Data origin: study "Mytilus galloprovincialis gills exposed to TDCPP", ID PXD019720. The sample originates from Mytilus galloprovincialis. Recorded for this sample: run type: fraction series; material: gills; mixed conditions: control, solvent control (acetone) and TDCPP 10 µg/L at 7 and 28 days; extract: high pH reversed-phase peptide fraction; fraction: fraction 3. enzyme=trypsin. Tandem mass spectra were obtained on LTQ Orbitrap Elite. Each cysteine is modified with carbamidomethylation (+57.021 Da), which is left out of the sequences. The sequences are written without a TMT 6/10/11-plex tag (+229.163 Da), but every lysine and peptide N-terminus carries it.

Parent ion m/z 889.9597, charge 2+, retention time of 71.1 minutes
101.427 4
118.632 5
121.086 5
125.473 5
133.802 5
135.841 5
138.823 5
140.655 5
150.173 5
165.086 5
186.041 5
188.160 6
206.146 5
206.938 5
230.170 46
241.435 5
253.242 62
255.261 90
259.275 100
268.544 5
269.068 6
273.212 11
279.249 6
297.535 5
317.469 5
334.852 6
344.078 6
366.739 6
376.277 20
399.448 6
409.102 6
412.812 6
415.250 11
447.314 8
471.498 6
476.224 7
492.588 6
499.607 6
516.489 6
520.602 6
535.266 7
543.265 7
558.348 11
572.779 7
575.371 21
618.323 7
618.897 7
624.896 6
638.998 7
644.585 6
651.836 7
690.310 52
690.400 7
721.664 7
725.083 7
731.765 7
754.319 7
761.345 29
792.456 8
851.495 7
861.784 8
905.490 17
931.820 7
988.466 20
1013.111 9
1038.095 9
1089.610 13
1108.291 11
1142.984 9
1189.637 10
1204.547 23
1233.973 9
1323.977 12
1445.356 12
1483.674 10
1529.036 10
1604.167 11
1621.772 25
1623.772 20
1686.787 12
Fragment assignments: b4 at 690.310, whole tag at 230.170, b5 at 761.345, b9 at 1204.547, y3 at 575.371, b7 at 988.466, y1 at 376.277, y6 at 905.490, y8 at 1089.610, a1 at 273.212, y3-NH3 at 558.348, b2 at 415.250, y2 at 447.314, y4 at 690.400
Putative peptide: ANCDAINTDQAK
Posterior probability: 99%
Other possibilities: none found
Mods: only the fixed ones; Intensity explained: 29%; Source protein: Uncharacterized protein (MGAL_10B041002, A0A8B6F2W4); Protein positions: 87-98; Protein's organism: Mytilus galloprovincialis; Order not fixed by the main ion series: A1-N2, C3-D4